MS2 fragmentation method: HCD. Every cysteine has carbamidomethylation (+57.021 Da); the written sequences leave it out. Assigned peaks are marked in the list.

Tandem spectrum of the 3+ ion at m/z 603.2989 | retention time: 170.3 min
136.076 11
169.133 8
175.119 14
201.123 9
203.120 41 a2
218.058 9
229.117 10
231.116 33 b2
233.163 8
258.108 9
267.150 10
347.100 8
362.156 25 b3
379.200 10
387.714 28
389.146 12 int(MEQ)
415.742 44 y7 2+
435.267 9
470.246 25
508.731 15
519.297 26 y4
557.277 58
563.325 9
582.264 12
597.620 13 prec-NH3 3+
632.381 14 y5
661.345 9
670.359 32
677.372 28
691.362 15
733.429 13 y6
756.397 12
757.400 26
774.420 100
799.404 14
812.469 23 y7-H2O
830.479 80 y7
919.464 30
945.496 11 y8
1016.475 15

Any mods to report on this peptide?
No modification to report.

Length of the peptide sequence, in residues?
Number of residues: 15.

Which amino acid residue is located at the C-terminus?
Lysine, symbol K.

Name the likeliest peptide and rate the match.
MVMMEQLDPTLLQMK (secure)

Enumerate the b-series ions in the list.
b2 and b3.

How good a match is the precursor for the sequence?
m/z (calc) = 603.2990; error = -0.2 ppm.